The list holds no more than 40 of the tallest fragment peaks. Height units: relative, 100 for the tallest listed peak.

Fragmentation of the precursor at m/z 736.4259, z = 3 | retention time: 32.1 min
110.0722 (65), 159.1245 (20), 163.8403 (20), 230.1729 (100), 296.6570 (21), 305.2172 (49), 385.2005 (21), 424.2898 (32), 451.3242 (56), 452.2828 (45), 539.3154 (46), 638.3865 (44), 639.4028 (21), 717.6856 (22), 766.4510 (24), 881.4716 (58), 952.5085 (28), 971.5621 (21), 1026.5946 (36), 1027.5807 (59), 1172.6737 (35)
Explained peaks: 451.3242: y1 +K[TMTpro], 452.2828: b1 +[TMTpro]-F, 539.3154: b2 +S, 638.3865: b3 +V, 766.4510: b4 +Q, 881.4716: b5 +D, 952.5085: b6 +A, 424.2898: a1, 305.2172: whole tag
Candidate sequences:
1) [TMTpro]-FSVQDAENEK[TMTpro]K[TMTpro] - 99%
Mods: a TMTpro tag on the N-terminus, a TMTpro tag on K10 and a TMTpro tag on K11
Calculated monoisotopic mass: 2206.2415 Da
Precursor mass error: +6.5 ppm
Share of listed intensity explained: 46%
Backbone bonds with an ion: 7 of 10
Source protein: Zinc transporter ZIP10 (Slc39a10, Q6P5F6)
Taxon: Mus musculus
Neutral mass: 2206.256 Da
Residues the ladder does not order: E7-K10

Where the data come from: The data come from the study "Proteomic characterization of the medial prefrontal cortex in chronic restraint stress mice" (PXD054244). The sample under study is from Mus musculus. Sample conditions: material: medial prefrontal cortex. Digestion enzyme: trypsin. Instrument for these spectra: Orbitrap Fusion Lumos.